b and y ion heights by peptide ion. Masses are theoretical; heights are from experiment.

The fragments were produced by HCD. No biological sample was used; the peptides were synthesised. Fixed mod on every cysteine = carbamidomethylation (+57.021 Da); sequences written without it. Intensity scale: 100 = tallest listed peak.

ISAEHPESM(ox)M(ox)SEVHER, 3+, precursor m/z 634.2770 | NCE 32
<pre>
175.119;25.00 (y1)
201.123;36.11 (b2)
221.114;15.28 (y3^2+)
270.648;11.11 (y4^2+)
272.160;5.55 (b3)
304.162;22.22 (y2)
335.169;2.78 (y5^2+)
378.685;5.55 (y6^2+)
382.682;4.17 (b7^2+)
401.203;5.55 (b4)
441.220;54.15 (y3)
452.203;13.89 (y7^2+)
499.716;15.28 (b9^2+)
525.721;4.17 (y8^2+)
538.262;33.33 (b5)
540.289;56.93 (y4)
569.237;12.50 (y9^2+)
573.234;6.95 (b10^2+)
616.750;5.55 (b11^2+)
669.331;40.28 (y5)
681.271;8.33 (b12^2+)
682.284;100.00 (y11^2+)
750.814;26.39 (y12^2+)
756.363;52.78 (y6)
764.357;12.50 (b7)
815.335;8.33 (y13^2+)
850.854;41.67 (y14^2+)
863.856;4.17 (b15^2+)
894.370;95.85 (y15^2+)
903.399;19.45 (y7)
998.425;13.89 (b9)
1137.466;8.33 (y9)
1363.562;30.57 (y11)
</pre>

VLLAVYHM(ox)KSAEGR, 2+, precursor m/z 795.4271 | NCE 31
<pre>
175.119;18.18 (y1)
213.160;90.92 (b2)
232.140;54.54 (y2)
326.244;72.71 (b3)
397.281;100.00 (b4)
432.220;18.18 (y4)
466.224;18.18 (y8^2+)
496.349;36.35 (b5)
519.252;27.27 (y5)
547.756;36.35 (y9^2+)
597.290;36.35 (y10^2+)
632.809;54.54 (y11^2+)
647.347;36.35 (y6)
659.413;9.09 (b6)
689.351;63.62 (y12^2+)
745.893;27.27 (y13^2+)
794.383;27.27 (y7)
796.472;27.27 (b7)
931.441;63.62 (y8)
1094.505;100.00 (y9)
1193.573;36.35 (y10)
1264.610;36.35 (y11)
1358.714;9.09 (b12)
</pre>

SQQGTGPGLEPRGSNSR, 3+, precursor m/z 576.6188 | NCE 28
<pre>
216.098;29.00 (b2)
344.156;6.00 (b3)
387.204;12.00 (y7^2+)
401.178;1.00 (b4)
451.726;4.00 (y8^2+)
508.268;2.00 (y9^2+)
536.778;3.00 (y10^2+)
585.305;24.00 (y11^2+)
613.815;35.01 (y12^2+)
664.339;20.00 (y13^2+)
692.850;97.02 (y14^2+)
756.879;100.00 (y15^2+)
773.401;3.00 (y7)
</pre>

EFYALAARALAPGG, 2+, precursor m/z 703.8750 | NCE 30
<pre>
230.114;100.00 (y3)
277.118;12.00 (b2)
301.151;24.00 (y4)
440.182;6.00 (b3)
497.261;1.00 (b9^2+)
511.219;4.00 (b4)
641.373;4.00 (y7)
695.340;2.00 (b6)
712.410;12.00 (y8)
783.447;24.00 (y9)
896.531;17.00 (y10)
922.478;2.00 (b8)
967.568;14.00 (y11)
993.515;5.00 (b9)
1106.599;22.00 (b10)
1130.632;8.00 (y12)
1177.636;50.00 (b11)
</pre>

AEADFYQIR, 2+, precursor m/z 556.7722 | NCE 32
<pre>
175.119;12.00 (y1)
201.087;68.99 (b2)
272.124;7.00 (b3)
288.203;9.00 (y2)
363.700;3.00 (y5^2+)
387.151;5.00 (b4)
416.262;17.00 (y3)
579.325;40.99 (y4)
726.393;58.01 (y5)
841.420;48.00 (y6)
912.457;100.00 (y7)
1041.500;3.00 (y8)
</pre>

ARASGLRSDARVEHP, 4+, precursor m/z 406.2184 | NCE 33
<pre>
116.071;91.02 (y1)
228.146;5.00 (b2)
354.693;24.00 (y6^2+)
356.714;6.00 (b7^2+)
381.211;22.00 (b11^3+)
400.230;4.00 (b8^2+)
414.234;6.00 (b12^3+)
443.236;13.00 (b5)
457.248;100.00 (b13^3+)
457.744;95.02 (b9^2+)
465.576;3.00 (y13^3+)
493.262;5.00 (b10^2+)
502.934;40.99 (b14^3+)
556.320;5.00 (b6)
685.368;17.00 (b13^2+)
</pre>

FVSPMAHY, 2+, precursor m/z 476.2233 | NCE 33
<pre>
182.081;16.00 (y1)
247.144;47.00 (b2)
309.639;27.00 (y5^2+)
319.140;98.00 (y2)
334.176;7.00 (b3)
353.155;5.00 (y6^2+)
390.177;35.01 (y3)
521.218;18.99 (y4)
618.270;47.00 (y5)
705.302;100.00 (y6)
804.371;10.00 (y7)
</pre>

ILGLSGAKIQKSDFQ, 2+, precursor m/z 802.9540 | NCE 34
<pre>
147.076;35.01 (y1)
227.175;50.98 (b2)
284.197;100.00 (b3)
294.145;30.00 (y2)
397.281;3.00 (b4)
409.172;1.00 (y3)
484.313;2.00 (b5)
496.204;3.00 (y4)
497.272;2.00 (y8^2+)
541.334;1.00 (b6)
561.301;3.00 (y10^2+)
598.872;2.00 (b12^2+)
604.817;12.00 (y11^2+)
612.372;4.00 (b7)
624.299;25.00 (y5)
656.385;6.00 (b13^2+)
661.359;6.00 (y12^2+)
689.870;21.00 (y13^2+)
729.919;2.00 (b14^2+)
740.466;10.00 (b8)
746.412;16.00 (y14^2+)
752.357;14.00 (y6)
853.551;10.00 (b9)
865.441;14.00 (y7)
981.609;6.00 (b10)
993.536;13.00 (y8)
1064.573;5.00 (y9)
1109.704;3.00 (b11)
1121.595;14.00 (y10)
1196.736;2.00 (b12)
1208.627;26.00 (y11)
1311.763;6.00 (b13)
1321.711;3.00 (y12)
1378.733;18.99 (y13)
1458.832;2.00 (b14)
1491.817;2.00 (y14)
</pre>

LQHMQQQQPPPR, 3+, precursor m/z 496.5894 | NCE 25
<pre>
233.642;18.01 (y4^2+)
242.150;2.00 (b2)
272.172;2.00 (y2)
319.658;1.00 (b5^2+)
369.224;9.00 (y3)
379.209;3.00 (b3)
383.687;8.00 (b6^2+)
447.716;20.00 (b7^2+)
466.277;100.00 (y4)
510.249;3.00 (b4)
511.745;16.00 (b8^2+)
594.336;12.00 (y5)
623.809;2.00 (y10^2+)
638.308;8.00 (b5)
722.394;3.00 (y6)
766.366;9.00 (b6)
894.425;8.00 (b7)
1022.484;4.00 (b8)
</pre>

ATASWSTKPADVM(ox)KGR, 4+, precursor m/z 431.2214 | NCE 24
<pre>
173.092;18.99 (b2)
254.139;1.00 (y4^2+)
303.673;11.00 (y5^2+)
360.235;2.00 (y3)
402.548;2.00 (y11^3+)
445.232;10.00 (y8^2+)
464.575;18.01 (y12^3+)
493.586;34.01 (y13^3+)
507.271;3.00 (y4)
509.279;4.00 (y9^2+)
517.265;100.00 (y14^3+)
550.947;26.00 (y15^3+)
559.803;7.00 (y10^2+)
603.319;29.00 (y11^2+)
606.339;1.00 (y5)
696.359;14.00 (y12^2+)
739.875;12.00 (y13^2+)
889.456;4.00 (y8)
</pre>

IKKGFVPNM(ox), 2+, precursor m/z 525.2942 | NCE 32
<pre>
166.053;38.99 (y1)
242.186;8.00 (b2)
280.096;23.00 (y2)
337.223;1.00 (b6^2+)
370.281;3.00 (b3)
377.149;100.00 (y3)
385.750;3.00 (b7^2+)
427.303;2.00 (b4)
442.771;3.00 (b8^2+)
468.752;4.00 (y8^2+)
476.217;9.00 (y4)
574.371;6.00 (b5)
673.440;52.98 (b6)
770.492;3.00 (b7)
808.402;17.00 (y7)
884.535;11.00 (b8)
936.497;5.00 (y8)
</pre>